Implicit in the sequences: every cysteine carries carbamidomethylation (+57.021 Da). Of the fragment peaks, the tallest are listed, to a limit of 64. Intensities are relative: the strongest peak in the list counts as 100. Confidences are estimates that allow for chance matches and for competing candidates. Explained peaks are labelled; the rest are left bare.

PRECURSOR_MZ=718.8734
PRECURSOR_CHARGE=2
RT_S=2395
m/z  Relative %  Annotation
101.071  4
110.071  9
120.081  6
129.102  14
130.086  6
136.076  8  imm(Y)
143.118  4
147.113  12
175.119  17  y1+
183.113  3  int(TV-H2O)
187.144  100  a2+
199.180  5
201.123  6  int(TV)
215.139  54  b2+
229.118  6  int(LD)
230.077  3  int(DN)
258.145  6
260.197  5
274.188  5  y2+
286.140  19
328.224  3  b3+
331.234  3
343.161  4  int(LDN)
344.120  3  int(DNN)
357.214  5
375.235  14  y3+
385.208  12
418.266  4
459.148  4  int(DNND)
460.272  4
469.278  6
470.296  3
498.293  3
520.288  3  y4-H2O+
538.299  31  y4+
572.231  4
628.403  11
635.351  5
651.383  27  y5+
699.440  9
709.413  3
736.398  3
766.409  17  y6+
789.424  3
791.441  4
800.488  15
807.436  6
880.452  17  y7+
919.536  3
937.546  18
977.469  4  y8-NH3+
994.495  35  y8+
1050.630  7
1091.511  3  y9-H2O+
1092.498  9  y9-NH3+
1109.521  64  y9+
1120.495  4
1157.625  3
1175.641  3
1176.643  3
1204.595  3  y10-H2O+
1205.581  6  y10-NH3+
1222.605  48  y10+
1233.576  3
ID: TLLDNNDIYTVR
Posterior probability: 99%
Mods: none; Error: +1.1 ppm; Order not shown by the fragments: T1-L2

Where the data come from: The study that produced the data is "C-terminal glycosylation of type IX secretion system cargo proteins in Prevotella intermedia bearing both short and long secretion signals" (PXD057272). Derived from Prevotella intermedia ATCC 25611 = DSM 20706. Experimental condition: strain: ATCC 25611; medium: brain-heart infusion and tryptic soy broth with hemin, vitamin K and cysteine; time: 24 h growth. Enzymatic digestion was performed using trypsin. The instrument in this experiment was Orbitrap Fusion Lumos.